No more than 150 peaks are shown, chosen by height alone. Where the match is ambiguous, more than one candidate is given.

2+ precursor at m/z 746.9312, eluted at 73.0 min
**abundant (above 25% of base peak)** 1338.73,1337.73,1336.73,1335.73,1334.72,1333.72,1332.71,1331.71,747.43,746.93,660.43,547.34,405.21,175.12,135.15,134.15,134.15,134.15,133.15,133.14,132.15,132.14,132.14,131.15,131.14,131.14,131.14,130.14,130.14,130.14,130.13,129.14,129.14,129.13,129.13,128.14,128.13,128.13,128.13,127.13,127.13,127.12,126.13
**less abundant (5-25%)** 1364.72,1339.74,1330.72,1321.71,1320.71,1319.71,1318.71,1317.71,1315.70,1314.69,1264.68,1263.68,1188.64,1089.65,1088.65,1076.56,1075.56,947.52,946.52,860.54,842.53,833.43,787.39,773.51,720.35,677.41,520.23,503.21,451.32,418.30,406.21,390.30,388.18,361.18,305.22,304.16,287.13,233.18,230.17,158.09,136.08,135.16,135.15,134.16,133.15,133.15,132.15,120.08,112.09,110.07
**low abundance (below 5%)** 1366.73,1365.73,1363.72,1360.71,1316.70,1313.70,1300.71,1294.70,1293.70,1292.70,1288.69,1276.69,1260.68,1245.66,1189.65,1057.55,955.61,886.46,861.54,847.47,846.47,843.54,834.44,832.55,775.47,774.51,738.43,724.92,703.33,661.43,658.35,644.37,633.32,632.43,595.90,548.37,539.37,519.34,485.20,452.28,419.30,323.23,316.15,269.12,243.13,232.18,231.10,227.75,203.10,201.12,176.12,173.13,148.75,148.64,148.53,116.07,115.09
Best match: [+304.2071]-LELLSIDTER (firm, 99%)
Calculated mass: 1491.8469 Da
Error: +0.6 ppm
Share of listed intensity explained: 73%
Backbone bonds with an ion: 9 of 9
Protein's organism: Homo sapiens
Peak annotations: 112.09 imm. R-NH3, 126.13 reporter, 127.12 reporter, 127.13 reporter, 127.13 reporter, 128.13 reporter, 128.13 reporter, 128.13 reporter, 128.14 reporter, 129.13 reporter, 129.13 reporter, 129.14 reporter, 129.14 reporter, 130.13 reporter, 130.14 reporter, 130.14 reporter, 130.14 reporter, 131.14 reporter, 131.14 reporter, 131.14 reporter, 131.15 reporter, 132.14 reporter, 132.14 reporter, 132.15 reporter, 132.15 reporter, 133.14 reporter, 133.15 reporter, 133.15 reporter, 133.15 reporter, 134.15 reporter, 134.15 reporter, 134.15 reporter, 134.16 reporter, 135.15 reporter, 135.15 reporter, 135.16 reporter, 158.09 y1-NH3, 173.13 int(LS-CO), 175.12 y1, 176.12 y1 isotope, 201.12 int(LS), 203.10 int(TE-CO), 231.10 int(TE), 243.13 int(EL), 287.13 y2-NH3, 304.16 y2, 305.22 intact tag, 316.15 int(SID), 388.18 y3-NH3, 390.30 a1, 405.21 y3, 406.21 y3 isotope, 418.30 b1, 419.30 b1 isotope, 503.21 y4-NH3, 519.34 a2, 520.23 y4, 547.34 b2, 632.43 a3, 633.32 y5, 660.43 b3, 661.43 b3 isotope, 703.33 y6-NH3, 720.35 y6, 746.93 p 2+, 747.43 p 2+ isotope, 773.51 b4, 774.51 b4 isotope, 832.55 a5, 833.43 y7, 834.44 y7 isotope, 842.53 b5-H2O, 843.54 b5-H2O isotope, 860.54 b5, 861.54 b5 isotope, 946.52 y8, 947.52 y8 isotope, 955.61 b6-H2O, 1057.55 y9-H2O, 1075.56 y9, 1076.56 y9 isotope, 1088.65 b7, 1089.65 b7 isotope

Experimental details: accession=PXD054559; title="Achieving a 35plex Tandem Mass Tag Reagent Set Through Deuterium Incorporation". The biological source of the sample is Homo sapiens. Experimental condition: material: cells. Digestion: trypsin. Acquired with HCD fragmentation.